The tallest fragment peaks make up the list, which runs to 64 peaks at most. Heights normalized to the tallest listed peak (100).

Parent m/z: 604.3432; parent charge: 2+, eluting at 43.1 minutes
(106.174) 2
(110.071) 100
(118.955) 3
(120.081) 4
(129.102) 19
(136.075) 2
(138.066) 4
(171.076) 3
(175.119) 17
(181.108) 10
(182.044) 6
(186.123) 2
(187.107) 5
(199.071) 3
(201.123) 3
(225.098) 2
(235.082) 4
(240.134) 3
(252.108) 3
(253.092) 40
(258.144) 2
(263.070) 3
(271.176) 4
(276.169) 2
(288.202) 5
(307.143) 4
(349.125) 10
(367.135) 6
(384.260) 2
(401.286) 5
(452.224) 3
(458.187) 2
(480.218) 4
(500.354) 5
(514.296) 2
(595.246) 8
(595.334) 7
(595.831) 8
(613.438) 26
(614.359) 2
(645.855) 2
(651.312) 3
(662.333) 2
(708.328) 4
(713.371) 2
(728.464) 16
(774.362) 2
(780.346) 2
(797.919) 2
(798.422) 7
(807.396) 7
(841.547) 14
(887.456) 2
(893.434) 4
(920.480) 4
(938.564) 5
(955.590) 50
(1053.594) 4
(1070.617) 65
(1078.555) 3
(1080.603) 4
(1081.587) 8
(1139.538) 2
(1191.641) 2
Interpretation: HN[+0.9840]NLDLVIIR
Certainty: firm, 99%
Modified residues: deamidation on N2; Molecular formula: C53H90N16O16; Calculated mass: 1206.6721 Da; Intensity explained: 77%; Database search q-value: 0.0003; Protein: Isocitrate dehydrogenase [NAD] subunit beta, mitochondrial (IDH3B, O43837); Protein's organism: Homo sapiens; Neutral mass: 1206.672 Da
Identified fragments: 175.119 y1, 288.202 y2, 401.286 y3, 500.354 y4, 613.438 y5, 728.464 y6, 841.547 y7, 955.590 y8, 1070.617 y9, 253.092 b2, 367.135 b3, 480.218 b4, 595.246 b5, 708.328 b6, 807.396 b7, 920.480 b8, 271.176 y2-NH3, 384.260 y3-NH3, 938.564 y8-NH3, 1053.594 y9-NH3, 235.082 b2-H2O, 349.125 b3-H2O, 225.098 a2, 452.224 a4, 595.334 parent-H2O^2, 595.831 parent-NH3^2, 458.187 N[+0.9840]NLD internal, 110.071 immonium H

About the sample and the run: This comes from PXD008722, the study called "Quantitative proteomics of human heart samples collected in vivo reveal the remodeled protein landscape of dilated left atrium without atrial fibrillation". Origin (species): Homo sapiens. Experimental condition: material: right atrium biopsy; clinical group: mitral valve regurgitation; fraction: 12. enzyme=trypsin. Instrument and fragmentation method: Q Exactive, HCD.